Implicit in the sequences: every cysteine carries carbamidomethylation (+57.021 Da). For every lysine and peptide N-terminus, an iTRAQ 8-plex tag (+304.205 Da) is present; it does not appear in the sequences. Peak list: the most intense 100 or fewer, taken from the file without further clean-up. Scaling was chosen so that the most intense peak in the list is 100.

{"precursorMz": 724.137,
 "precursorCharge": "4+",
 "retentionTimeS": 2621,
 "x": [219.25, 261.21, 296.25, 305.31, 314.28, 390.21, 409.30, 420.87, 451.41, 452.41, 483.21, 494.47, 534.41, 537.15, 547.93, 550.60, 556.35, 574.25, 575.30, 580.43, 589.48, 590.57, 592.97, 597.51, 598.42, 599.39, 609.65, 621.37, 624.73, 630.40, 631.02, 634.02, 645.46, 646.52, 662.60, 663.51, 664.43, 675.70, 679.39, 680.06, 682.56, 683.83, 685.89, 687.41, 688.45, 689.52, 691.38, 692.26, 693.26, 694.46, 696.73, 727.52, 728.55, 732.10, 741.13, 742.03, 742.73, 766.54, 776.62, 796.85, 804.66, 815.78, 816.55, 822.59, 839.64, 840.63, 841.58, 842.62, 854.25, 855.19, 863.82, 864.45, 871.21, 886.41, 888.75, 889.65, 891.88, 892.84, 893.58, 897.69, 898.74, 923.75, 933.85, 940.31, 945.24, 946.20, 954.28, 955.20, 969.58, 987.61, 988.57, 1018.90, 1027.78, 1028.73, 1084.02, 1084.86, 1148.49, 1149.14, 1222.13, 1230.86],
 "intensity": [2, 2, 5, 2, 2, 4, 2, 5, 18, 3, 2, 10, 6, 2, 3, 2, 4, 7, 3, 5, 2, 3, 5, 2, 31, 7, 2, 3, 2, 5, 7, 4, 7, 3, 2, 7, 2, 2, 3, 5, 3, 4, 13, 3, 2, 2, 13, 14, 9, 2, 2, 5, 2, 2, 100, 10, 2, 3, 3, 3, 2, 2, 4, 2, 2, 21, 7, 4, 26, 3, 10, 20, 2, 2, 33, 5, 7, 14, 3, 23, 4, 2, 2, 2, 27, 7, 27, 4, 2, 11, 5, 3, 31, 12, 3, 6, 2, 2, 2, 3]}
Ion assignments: y(1) +K (451.41); y(2) +M(ox) (598.42); y(3) +E (727.52); y(4) +L (840.63); y(5) +M(ox) (987.61); y(5)²⁺ (494.47); b(7)²⁺ (691.38); b(8)²⁺ +V (741.13); b(10)²⁺ +PE (854.25); b(11)²⁺ +S (897.69); b(12)²⁺ +I (954.28); b(13)²⁺ +M(ox) (1027.78); y(2)-H2O (580.43); b(11)-H2O²⁺ (888.75); b(12)-H2O²⁺ (945.24); y(1)+i (452.41); y(2)+i (599.39); y(3)+i (728.55); y(4)+i (841.58); y(5)+i (988.57)
Putative peptide: KEVEGDDVPESIM(ox)LEM(ox)K
Posterior probability: 99%
Elemental formula: C103[13C]21H209N28[15N]3O42S2 | Theoretical neutral mass: 2892.5228 Da | Intensity explained: 55% | Protein: Heterogeneous nuclear ribonucleoprotein U-like protein 2 (Hnrnpul2, A6HZV0) | Protein positions: 588-604 | Measured neutral mass: 2892.519 Da

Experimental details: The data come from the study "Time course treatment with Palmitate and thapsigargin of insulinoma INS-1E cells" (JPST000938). Organism(s): Rattus rattus. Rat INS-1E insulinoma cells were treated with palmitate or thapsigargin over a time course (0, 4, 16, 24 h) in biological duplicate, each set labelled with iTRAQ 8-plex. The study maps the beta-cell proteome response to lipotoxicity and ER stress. Experimental condition: material: INS-1E insulinoma cells; strain: INS-1E. Peptides were generated by digestion with trypsin. Instrument: LTQ Orbitrap Velos, CID. Fragment tolerance: 0.5 m/z.